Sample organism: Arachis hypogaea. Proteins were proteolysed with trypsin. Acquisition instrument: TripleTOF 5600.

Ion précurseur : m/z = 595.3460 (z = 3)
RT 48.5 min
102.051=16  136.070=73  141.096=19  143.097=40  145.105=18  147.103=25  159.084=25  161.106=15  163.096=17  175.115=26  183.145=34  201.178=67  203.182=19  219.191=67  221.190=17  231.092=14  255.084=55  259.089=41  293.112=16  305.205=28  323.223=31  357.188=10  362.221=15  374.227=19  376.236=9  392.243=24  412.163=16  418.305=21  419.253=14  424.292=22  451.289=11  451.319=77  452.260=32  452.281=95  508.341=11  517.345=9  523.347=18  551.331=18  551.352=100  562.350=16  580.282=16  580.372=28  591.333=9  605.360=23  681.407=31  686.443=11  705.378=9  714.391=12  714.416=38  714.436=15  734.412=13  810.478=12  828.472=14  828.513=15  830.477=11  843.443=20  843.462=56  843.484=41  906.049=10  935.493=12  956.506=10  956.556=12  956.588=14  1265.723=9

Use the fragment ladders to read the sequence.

Converting the precursor at m/z 595.3460 (3+) to neutral mass gives 1783.016 Da.

Reading the y ions from the C-terminus, with water plus a proton (19.018) as the start:
y1 451.319: +432.301 = K(+304.21)
y2 580.372: +129.053 = E
y3 681.407: +101.035 = T
y4 828.472: +147.065 = F
From the end of the y ladder to the whole peptide (MH+): 955.55 = a gap, left open

b fragments, read from the N-terminus, starting with one proton (1.007):
b1 452.281: +451.274 = F with the terminal +304.21
b2 551.352: +99.071 = V
b3 714.416: +163.064 = Y
b4 843.462: +129.046 = E
b5 956.556: +113.094 = L/I

Calculated mass 1783.002 Da; matched peptide (itraq8)-FVYELFTEK(itraq8). The ladders do not distinguish L from I.

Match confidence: firm
What each peak is: 551.352 = b2; 452.281 = b1; 451.319 = y1; 843.462 = b4; 714.416 = b3; 681.407 = y3; 580.372 = y2; 424.292 = a1; 523.347 = a2; 562.350 = y2-H2O; 828.472 = y4; 956.556 = b5; 810.478 = y4-H2O